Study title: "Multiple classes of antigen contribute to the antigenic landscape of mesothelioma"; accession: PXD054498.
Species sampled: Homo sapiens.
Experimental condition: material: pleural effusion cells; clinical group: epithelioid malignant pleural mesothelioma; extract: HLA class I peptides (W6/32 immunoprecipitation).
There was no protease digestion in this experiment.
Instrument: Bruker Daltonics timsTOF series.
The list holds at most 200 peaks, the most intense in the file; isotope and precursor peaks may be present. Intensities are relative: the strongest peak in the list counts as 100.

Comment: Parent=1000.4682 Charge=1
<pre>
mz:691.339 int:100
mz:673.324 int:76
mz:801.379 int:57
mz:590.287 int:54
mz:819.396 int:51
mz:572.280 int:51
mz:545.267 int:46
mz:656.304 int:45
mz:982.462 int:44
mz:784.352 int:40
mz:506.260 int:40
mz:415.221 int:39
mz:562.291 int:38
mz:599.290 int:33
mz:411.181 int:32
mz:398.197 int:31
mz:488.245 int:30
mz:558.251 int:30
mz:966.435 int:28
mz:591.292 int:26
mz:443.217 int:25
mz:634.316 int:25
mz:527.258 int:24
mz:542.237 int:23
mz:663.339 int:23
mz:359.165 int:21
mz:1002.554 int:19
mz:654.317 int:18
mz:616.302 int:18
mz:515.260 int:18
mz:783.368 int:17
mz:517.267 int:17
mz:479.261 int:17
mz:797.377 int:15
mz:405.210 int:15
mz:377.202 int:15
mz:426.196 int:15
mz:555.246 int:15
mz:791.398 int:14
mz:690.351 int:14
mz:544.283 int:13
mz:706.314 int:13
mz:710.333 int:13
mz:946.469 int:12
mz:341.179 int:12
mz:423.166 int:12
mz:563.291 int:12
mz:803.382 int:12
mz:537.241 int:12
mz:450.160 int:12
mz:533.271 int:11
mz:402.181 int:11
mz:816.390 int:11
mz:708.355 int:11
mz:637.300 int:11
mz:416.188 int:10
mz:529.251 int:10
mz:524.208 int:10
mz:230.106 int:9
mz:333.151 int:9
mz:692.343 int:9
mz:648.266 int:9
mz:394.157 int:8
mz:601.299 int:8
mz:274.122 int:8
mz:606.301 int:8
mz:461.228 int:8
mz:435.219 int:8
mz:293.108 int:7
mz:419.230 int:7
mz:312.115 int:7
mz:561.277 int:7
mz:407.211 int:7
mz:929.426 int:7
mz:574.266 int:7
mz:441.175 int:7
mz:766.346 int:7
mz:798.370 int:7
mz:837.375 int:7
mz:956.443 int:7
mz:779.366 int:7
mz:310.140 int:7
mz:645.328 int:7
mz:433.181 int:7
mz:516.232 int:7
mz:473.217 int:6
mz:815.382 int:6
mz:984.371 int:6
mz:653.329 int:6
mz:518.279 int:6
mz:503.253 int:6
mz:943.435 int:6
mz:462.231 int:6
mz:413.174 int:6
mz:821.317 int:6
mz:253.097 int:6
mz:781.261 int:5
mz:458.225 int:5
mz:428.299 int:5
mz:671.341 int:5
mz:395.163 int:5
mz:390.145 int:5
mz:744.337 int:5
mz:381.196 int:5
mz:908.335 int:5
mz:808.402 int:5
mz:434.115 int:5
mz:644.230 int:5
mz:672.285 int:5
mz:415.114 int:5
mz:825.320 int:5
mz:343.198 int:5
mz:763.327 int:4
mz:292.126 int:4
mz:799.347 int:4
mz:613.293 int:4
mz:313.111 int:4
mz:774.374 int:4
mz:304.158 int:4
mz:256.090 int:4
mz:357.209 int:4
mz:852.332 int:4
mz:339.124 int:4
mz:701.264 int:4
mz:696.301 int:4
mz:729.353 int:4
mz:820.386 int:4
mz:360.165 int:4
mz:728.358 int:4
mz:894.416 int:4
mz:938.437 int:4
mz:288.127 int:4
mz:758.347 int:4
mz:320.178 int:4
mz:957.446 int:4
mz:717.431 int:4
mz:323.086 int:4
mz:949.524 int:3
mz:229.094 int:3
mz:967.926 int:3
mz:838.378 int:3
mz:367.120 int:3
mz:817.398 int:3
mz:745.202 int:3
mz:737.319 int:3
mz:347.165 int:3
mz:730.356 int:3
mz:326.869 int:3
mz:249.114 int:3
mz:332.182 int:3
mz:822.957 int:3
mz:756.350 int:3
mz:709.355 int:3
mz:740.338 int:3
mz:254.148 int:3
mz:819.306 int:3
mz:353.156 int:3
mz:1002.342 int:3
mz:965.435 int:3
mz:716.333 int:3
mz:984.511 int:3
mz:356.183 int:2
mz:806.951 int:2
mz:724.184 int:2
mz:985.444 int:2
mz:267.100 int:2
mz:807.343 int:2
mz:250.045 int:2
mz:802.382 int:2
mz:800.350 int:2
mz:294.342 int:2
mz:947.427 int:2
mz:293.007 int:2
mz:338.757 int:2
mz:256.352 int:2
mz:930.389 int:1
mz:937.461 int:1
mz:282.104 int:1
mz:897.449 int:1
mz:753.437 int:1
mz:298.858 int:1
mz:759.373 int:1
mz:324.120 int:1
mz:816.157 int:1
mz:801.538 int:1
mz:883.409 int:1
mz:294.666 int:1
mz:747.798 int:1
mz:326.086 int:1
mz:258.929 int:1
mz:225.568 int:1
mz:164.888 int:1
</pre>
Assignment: GQSGLFTQY
Confidence: 99%
Other possibilities: none close
Modified residues: none | Formula: C45H65N11O15 | Monoisotopic mass: 999.4662 Da | Error: -5.2 ppm | Backbone bonds with an ion: 8 of 8 | Neutral mass: 999.461 Da | Residues whose order the peaks leave open: none
Fragment ions:
292.126,y2-18
310.140,y2
312.115,b4-18
313.111,b4-17
405.210,internal SGLF
411.181,y3
415.221,a5
419.230,internal GLFT
426.196,b5-17
443.217,b5
558.251,y4
562.291,a6
563.291,a6 iso1
572.280,b6-18
590.287,b6
591.292,b6 iso1
653.329,y5-18
654.317,y5-17
663.339,a7
671.341,y5
673.324,b7-18
691.339,b7
692.343,b7 iso1
710.333,y6-18
728.358,y6
791.398,a8
797.377,y7-18
798.370,y7-17
801.379,b8-18
802.382,b8-18 iso1
815.382,y7
819.396,b8
820.386,b8 iso1
943.435,y8
982.462,p-18